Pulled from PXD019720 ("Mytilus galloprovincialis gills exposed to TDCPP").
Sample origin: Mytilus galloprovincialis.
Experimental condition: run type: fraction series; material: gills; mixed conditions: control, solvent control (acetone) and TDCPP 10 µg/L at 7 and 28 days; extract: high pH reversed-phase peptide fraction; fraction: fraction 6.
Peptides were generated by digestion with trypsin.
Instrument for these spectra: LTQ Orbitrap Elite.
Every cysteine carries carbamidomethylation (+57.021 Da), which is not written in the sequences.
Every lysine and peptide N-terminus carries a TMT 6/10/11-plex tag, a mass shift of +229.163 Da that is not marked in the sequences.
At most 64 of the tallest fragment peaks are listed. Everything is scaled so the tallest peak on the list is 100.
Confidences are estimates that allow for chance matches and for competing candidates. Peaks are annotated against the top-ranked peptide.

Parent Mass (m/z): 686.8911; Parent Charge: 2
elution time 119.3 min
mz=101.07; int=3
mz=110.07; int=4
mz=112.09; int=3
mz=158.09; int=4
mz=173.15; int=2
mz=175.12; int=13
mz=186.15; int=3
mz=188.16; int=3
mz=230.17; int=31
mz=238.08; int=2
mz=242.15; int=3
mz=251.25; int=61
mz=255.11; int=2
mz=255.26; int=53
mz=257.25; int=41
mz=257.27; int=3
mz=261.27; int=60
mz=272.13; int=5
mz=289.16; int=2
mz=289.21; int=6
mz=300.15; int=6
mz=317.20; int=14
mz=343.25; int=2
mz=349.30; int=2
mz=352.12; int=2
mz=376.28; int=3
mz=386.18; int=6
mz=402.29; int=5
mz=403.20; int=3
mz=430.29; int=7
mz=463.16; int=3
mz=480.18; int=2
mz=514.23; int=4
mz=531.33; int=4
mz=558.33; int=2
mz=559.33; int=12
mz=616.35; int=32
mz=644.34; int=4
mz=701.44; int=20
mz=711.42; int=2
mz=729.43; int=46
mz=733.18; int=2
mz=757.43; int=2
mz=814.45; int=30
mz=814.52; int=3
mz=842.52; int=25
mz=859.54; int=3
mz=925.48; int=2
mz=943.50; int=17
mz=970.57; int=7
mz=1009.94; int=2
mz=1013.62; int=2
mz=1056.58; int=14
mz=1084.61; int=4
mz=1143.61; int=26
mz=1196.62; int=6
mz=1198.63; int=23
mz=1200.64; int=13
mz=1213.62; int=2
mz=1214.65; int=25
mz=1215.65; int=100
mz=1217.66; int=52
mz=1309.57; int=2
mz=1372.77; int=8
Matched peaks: 175.12 = y1 +R, 289.16 = y2 +N, 403.20 = y3 +N, 644.34 = y5 +LQ, 757.43 = y6 +L, 814.45 = y7 +G, 943.50 = y8 +E, 1056.58 = y9 +L, 317.20 = b1 +S, 430.29 = b2 +L, 559.33 = b3 +E, 616.35 = b4 +G, 729.43 = b5 +L, 842.52 = b6 +L, 970.57 = b7 +Q, 1084.61 = b8 +N, 158.09 = y1-NH3, 272.13 = y2-NH3, 386.18 = y3-NH3, 514.23 = y4-NH3, 925.48 = y8-H2O, 711.42 = b5-H2O, 289.21 = a1, 402.29 = a2, 531.33 = a3, 701.44 = a5, 814.52 = a6, 1372.77 = parent, 300.15 = int(LEG), 101.07 = imm. Q, 112.09 = imm. R-NH3, 230.17 = tag ion
Candidate: SLEGLLQNNR (near certain, 99%)
Precursor mass error: +0.2 ppm
Protein match: Fused (MGAL_10B022898, A0A8B6E5F5)
Protein positions: 1095-1104